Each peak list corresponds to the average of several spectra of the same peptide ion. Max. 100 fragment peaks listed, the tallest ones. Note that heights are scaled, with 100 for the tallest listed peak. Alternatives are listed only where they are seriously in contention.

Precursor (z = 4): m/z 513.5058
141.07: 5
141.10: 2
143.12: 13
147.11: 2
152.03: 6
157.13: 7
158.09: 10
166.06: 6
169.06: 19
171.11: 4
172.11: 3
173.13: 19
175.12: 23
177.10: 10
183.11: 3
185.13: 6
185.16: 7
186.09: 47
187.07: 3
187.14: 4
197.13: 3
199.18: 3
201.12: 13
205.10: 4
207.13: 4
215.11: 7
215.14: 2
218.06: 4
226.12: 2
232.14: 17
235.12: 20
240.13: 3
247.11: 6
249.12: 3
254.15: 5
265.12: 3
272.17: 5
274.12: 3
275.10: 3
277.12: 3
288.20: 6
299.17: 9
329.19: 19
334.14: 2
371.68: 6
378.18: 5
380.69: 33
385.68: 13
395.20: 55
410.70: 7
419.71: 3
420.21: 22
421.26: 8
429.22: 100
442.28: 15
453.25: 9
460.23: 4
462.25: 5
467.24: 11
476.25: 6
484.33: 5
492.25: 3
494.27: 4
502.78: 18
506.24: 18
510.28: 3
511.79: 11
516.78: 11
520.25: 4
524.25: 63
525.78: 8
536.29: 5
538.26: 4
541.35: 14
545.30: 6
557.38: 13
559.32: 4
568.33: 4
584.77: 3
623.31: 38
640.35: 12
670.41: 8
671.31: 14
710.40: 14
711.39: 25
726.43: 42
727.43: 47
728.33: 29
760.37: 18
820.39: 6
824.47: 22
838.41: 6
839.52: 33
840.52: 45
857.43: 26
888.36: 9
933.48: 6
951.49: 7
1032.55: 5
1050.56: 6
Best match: EGTLHKGDIVLC(+57.02)GFEYGR
Probability: 99%
Also possible: nothing close
Theoretical neutral mass: 2049.9942 Da
Matched intensity: 29%
Protein: Translation initiation factor IF-2 (infB, P0A705)
Position in protein: 588-605
Species: Escherichia coli
Order taken from the database: E1-G2, T3-H5, K6-D8
Assignments:
* 524.25 = y_4
* 395.20 = y_3
* 728.33 = y_6
* 175.12 = y_1
* 169.06 = b_2-18
* 506.24 = y_4-18
* 232.14 = y_2
* 671.31 = y_5
* 516.78 = b_10-18^2+
* 467.24 = b_9-18^2+
* 158.09 = y_1-17
* 888.36 = y_7
* 525.78 = b_10^2+
* 215.11 = y_2-17
* 410.70 = b_8-18^2+
* 951.49 = b_9
* 1050.56 = b_10
* 476.25 = b_9^2+
* 820.39 = b_8-18
* 838.41 = b_8
* 933.48 = b_9-18
* 378.18 = y_3-17
* 1032.55 = b_10-18
* 520.25 = b_5-18
* 538.26 = b_5
* 187.07 = b_2
* 419.71 = b_8^2+
* 334.14 = internal GFE

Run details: The sample derives from Escherichia coli. Fragment ions were generated by HCD.